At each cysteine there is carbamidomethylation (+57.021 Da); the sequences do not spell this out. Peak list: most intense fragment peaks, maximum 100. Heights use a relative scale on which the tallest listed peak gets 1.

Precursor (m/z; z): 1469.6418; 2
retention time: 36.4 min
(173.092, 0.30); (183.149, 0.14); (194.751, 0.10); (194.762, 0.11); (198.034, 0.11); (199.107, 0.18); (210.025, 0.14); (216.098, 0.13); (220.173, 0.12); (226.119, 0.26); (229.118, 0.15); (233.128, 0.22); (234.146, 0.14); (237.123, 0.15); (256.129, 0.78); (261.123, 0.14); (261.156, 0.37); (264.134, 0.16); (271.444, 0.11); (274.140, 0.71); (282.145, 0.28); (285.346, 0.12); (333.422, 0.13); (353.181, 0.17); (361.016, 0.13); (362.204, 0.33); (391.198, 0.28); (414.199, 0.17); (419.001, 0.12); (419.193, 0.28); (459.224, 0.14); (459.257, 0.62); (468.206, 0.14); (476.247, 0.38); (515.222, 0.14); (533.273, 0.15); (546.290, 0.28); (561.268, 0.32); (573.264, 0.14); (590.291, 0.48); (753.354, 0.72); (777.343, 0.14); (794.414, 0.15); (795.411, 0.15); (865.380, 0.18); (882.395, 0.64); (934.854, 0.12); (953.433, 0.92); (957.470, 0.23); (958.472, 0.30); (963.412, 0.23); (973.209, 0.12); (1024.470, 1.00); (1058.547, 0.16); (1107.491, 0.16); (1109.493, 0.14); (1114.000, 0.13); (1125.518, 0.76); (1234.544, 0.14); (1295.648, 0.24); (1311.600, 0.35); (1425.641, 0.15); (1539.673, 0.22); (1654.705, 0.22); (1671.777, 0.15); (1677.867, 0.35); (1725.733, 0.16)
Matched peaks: 261.156 = y2; 362.204 = y3; 476.247 = y4; 590.291 = y5; 753.354 = y6; 882.395 = y7; 953.433 = y8; 1024.470 = y9; 1125.518 = y10; 1311.600 = y11; 1425.641 = y12; 1539.673 = y13; 1654.705 = y14; 173.092 = b2; 274.140 = b3; 459.224 = y4-NH3; 573.264 = y5-NH3; 256.129 = b3-H2O; 419.193 = b4-H2O; 199.107 = internal PT; 216.098 = internal TN; 233.128 = internal YP-CO; 261.123 = internal YP; 414.199 = internal PTTN; 561.268 = internal PTTNF
Interpretation: TATYPTTNFTDADNNWTAAEYNNTNK (confidence 99%)
PTMs: none; Error: +0.0 ppm; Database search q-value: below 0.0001; Species: Flavobacterium johnsoniae; Residues whose order the peaks leave open: T1-A2, Y4-A12, N25-K26

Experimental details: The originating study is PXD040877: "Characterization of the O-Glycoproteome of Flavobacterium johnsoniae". The sample comes from Flavobacterium johnsoniae UW101. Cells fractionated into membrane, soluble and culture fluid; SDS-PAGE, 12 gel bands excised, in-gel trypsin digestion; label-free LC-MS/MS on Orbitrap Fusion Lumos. Sample details: strain: UW101; extract: SDS-PAGE gel bands, trypsin digest. The digesting enzyme was trypsin. Data were collected on Orbitrap Fusion Lumos.